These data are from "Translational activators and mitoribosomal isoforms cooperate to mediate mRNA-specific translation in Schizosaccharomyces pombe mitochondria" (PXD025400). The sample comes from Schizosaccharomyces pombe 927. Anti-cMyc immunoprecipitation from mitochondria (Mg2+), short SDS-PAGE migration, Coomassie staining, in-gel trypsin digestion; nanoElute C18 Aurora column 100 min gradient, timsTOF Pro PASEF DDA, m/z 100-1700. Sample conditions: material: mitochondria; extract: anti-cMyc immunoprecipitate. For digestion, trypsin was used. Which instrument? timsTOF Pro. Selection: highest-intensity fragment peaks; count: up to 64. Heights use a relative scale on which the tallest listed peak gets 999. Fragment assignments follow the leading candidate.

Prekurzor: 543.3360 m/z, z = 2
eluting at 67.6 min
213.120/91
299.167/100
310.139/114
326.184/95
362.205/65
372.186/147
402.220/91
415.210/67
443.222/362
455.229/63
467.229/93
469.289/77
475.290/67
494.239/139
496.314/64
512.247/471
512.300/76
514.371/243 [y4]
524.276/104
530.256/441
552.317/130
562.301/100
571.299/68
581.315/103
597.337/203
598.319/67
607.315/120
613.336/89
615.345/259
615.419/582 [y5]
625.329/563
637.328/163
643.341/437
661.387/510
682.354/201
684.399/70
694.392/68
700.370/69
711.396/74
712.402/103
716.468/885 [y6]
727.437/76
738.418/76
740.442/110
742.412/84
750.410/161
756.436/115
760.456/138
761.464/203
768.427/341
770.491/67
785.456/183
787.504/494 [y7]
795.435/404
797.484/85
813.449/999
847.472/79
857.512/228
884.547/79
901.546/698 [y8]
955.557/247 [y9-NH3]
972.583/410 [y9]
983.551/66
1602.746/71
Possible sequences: {"LANATTLLLR": "high, 99%"}
PTMs: none
Elemental formula: C48H88N14O14
Explained intensity: 27%
Cleavages seen: 6 of 9
Organism: Schizosaccharomyces pombe
Likely interfering peptide: DLPVSVISAGK [z=2] - y4 362.205, y5 475.290, y7 661.387, y8 760.456, y9 857.512